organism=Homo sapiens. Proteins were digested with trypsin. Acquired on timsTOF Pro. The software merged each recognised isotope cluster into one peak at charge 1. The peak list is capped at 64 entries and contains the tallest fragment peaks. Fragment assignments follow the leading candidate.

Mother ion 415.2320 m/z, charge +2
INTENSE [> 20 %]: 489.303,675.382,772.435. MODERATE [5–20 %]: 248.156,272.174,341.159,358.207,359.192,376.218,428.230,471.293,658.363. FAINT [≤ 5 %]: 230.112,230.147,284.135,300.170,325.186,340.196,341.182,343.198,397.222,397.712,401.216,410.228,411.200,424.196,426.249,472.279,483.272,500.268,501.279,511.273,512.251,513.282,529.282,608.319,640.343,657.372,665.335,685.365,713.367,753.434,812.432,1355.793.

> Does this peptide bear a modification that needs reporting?
None.

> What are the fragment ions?
y2 = 248.156, y3 = 376.218, y4 = 489.303, y5 = 675.382, y6 = 772.435, b3 = 341.159, y2-H2O = 230.147, y3-H2O = 358.207, y3-NH3 = 359.192, y4-H2O = 471.293, y4-NH3 = 472.279, y5-H2O = 657.372, b6-H2O = 665.335, internal QT = 230.112, internal WI-CO = 272.174, internal WI = 300.170, internal IQT-H2O = 325.186, internal IQT = 343.198, internal PWI = 397.222, internal WIQ = 428.230

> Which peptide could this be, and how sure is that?
GPWIQTK (prob. 99%)

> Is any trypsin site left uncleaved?
The peptide contains none.

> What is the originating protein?
Alpha-actinin-1 (ACTN1, P12814), residues 643 to 649 (not unique: other genes encoding it, 1).

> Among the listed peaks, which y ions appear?
y2, y3, y4, y5 and y6.